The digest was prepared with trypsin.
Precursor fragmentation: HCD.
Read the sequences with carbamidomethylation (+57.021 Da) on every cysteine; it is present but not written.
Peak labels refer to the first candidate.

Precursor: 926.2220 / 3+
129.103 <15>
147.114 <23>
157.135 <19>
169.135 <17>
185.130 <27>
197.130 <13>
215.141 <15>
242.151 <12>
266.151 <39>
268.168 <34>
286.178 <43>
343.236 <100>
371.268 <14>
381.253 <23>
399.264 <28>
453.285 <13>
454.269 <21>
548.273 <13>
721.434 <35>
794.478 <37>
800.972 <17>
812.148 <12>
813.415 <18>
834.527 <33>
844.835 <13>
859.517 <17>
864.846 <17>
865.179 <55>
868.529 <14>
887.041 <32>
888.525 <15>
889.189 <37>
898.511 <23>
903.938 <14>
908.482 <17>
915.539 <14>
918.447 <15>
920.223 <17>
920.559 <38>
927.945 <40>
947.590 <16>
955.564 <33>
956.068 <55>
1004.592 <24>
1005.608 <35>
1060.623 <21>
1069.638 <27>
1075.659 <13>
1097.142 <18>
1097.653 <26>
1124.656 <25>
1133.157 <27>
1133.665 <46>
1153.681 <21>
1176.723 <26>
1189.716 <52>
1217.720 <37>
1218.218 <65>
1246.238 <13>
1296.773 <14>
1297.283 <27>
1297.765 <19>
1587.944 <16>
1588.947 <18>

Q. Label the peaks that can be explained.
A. {"y1-H2O+": 129.103, "y1+": 147.114, "a2+": 157.135, "int PV-CO": 169.135, "b2+": 185.130, "int PV": 197.130, "int TL": 215.141, "int LQ": 242.151, "b3-H2O+": 268.168, "b3+": 286.178, "y3+": 343.236, "a4+": 371.268, "b4-H2O+": 381.253, "b4+": 399.264, "y4-H2O+": 453.285, "y4-NH3+": 454.269, "y6+": 721.434, "y13++": 794.478, "b14++": 800.972, "y7+": 834.527, "y22+++": 864.846, "y15++": 887.041, "y23+++": 888.525, "b16++": 915.539, "precursor-H2O+++": 920.223, "precursor-NH3+++": 920.559, "y8+": 947.590, "y16++": 955.564, "y16++ 13C": 956.068, "b9+": 1004.592, "y18-NH3++": 1060.623, "y9+": 1075.659, "b19++": 1097.142, "b19++ 13C": 1097.653, "y19-NH3++": 1124.656, "y19++": 1133.157, "y19++ 13C": 1133.665, "b20++": 1153.681, "y10+": 1176.723, "b11+": 1189.716, "b21++": 1217.720, "b21++ 13C": 1218.218, "y21++": 1246.238, "y22++": 1296.773, "y22++ 13C": 1297.283, "y13+": 1587.944, "y13+ 13C": 1588.947}

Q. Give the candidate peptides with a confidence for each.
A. IATLLQQVHGKPWKTQILHIQPVK
Probability correct: 99%